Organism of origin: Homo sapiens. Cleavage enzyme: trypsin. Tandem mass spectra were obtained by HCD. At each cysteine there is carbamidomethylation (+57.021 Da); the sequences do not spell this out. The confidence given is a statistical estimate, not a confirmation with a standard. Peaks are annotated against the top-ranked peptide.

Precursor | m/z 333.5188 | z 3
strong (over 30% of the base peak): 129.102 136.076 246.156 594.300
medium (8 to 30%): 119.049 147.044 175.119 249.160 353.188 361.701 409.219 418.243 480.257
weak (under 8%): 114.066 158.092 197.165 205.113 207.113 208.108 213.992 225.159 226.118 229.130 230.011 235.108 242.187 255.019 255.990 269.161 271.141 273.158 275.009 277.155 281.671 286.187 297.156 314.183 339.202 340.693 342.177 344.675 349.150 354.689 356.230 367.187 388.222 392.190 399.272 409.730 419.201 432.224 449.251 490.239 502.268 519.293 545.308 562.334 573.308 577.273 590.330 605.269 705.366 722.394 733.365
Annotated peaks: 175.119 is y1, 246.156 is y2, 409.219 is y3, 205.113 is y3^2, 480.257 is y4, 594.300 is y5, 722.394 is y6, 361.701 is y6^2, 418.243 is y7^2, 277.155 is b2, 519.293 is b4, 590.330 is b5, 158.092 is y1-17, 229.130 is y2-17, 392.190 is y3-17, 577.273 is y5-17, 705.366 is y6-17, 353.188 is y6-17^2, 409.730 is y7-17^2, 388.222 is b3-17, 502.268 is b4-17, 573.308 is b5-17, 249.160 is a2, 562.334 is a5, 207.113 is AY-28 internal, 235.108 is AY internal, 242.187 is LK internal, 314.183 is KNA internal, 349.150 is NAY internal, 356.230 is LKN internal, 136.076 is imm(Y)
Rank 1: YLKNAYAR
Assignment confidence: high, 99%
Chemical formula: C46H71N13O12; Calculated mass: 997.5345 Da; Mass error: +0.1 ppm; Cleavages seen: 7 of 7; Protein: Chloride intracellular channel protein 5 (CLIC5, Q9NZA1); Residues: 376-383; Protein's organism: Homo sapiens; Order not shown by the fragments: none